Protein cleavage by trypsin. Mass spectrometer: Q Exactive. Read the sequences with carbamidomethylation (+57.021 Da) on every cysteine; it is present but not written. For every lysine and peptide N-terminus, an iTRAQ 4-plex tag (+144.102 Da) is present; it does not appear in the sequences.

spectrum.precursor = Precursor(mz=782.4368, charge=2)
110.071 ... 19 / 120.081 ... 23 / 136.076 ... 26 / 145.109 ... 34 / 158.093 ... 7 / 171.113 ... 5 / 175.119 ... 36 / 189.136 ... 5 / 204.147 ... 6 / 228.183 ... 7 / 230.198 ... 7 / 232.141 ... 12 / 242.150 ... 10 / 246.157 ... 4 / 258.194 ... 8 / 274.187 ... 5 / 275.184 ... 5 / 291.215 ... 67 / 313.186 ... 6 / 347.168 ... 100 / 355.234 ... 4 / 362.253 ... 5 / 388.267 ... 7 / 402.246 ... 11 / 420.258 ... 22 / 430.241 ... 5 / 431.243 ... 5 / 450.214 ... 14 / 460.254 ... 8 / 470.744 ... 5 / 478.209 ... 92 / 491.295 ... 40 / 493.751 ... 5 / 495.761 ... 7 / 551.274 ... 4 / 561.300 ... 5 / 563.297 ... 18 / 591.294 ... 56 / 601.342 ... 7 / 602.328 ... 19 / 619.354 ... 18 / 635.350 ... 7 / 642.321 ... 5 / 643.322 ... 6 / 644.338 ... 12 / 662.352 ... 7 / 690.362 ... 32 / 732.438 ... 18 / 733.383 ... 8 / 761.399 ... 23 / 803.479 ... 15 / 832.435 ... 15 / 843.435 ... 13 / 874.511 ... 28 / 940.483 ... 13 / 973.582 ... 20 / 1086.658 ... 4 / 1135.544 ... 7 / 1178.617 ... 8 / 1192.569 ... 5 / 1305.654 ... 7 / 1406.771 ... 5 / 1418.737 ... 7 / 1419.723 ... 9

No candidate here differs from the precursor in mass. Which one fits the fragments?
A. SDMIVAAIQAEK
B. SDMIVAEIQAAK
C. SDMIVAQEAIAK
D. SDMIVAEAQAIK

Option A. Matched b and y ions: 16 for A, 13 for B, 13 for C and 12 for D.

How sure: near certain
Annotated peaks:
  291.215 y1
  420.258 y2
  491.295 y3
  619.354 y4
  732.438 y5
  803.479 y6
  874.511 y7
  973.582 y8
  1086.658 y9
  232.141 b1
  347.168 b2
  478.209 b3
  591.294 b4
  690.362 b5
  761.399 b6
  832.435 b7
  274.187 y1-NH3
  402.246 y2-H2O
  601.342 y4-H2O
  602.328 y4-NH3
  204.147 a1
  450.214 a3
  563.297 a4
  171.113 internal-VA
  242.150 internal-IQ
  313.186 internal-AIQ
  355.234 internal-IVAA
  145.109 whole tag